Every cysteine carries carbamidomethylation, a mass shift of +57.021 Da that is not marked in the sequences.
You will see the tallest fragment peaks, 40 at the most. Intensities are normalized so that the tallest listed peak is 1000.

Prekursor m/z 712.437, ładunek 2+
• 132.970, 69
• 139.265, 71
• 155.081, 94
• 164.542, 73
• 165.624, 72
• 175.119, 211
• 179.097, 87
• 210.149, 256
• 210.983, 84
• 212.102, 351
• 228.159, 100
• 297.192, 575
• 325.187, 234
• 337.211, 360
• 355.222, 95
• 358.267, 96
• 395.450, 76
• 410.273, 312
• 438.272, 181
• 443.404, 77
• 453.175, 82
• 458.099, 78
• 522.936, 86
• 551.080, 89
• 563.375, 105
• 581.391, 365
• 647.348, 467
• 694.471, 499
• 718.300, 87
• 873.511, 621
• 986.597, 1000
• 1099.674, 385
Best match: GPGLIILIPFIDR - very strong
Modified residues: none
Elemental formula: C69H114N16O16
Monoisotopic mass: 1422.8599 Da
Intensity explained: 60%
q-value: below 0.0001
From protein: Stomatin-like protein, putative protease (NVIE_029810, A0A060HP38)
Residues: 56-68
Species: Nitrososphaera viennensis
Precursor neutral mass: 1422.859 Da
Annotation:
* 986.597 = y8
* 873.511 = y7
* 297.192 = a4
* 647.348 = y5
* 1099.674 = y9
* 212.102 = b3
* 410.273 = a5
* 325.187 = b4
* 175.119 = y1
* 438.272 = b5
* 155.081 = b2

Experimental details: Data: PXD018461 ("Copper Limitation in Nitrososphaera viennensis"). Sample organism: Nitrososphaera viennensis EN76. Sample details: strain: EN76; material: cells; treatment: copper limitation (TETA chelator); time: 13 days; extract: TRIzol protein extract. The peptides come from proteins digested with trypsin. Source instrument: Q Exactive Plus. Fragment peaks have been charge-reduced to 1+ wherever their charge could be determined.